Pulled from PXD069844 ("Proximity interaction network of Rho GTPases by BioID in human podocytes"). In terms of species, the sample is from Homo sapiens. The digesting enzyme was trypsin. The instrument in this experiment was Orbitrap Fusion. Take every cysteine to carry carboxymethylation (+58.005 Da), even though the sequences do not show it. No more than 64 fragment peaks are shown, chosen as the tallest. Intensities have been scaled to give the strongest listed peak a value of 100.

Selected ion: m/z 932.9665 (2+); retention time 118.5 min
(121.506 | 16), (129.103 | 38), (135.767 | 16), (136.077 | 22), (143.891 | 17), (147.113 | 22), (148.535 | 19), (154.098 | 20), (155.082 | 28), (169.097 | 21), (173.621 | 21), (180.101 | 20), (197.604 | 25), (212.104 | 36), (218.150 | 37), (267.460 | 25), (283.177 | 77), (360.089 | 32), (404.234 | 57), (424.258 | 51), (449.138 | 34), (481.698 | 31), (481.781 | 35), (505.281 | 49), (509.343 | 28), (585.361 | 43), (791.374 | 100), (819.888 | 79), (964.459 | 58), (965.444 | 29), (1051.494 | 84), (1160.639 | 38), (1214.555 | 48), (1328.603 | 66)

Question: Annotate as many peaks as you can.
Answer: 147.113 y1 +K | 218.150 y2 +A | 404.234 y3 +W | 505.281 y4 +T | 964.459 y8 | 1051.494 y9 +S | 1214.555 y10 +Y | 1328.603 y11 +N | 791.374 y14++ +PGV | 819.888 y15++ +G | 129.103 y1-H2O | 155.082 internal GP | 212.104 internal GPG | 136.077 Y immonium

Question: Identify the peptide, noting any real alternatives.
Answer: LLGPGVNYSGCQITWAK (confident, 99%)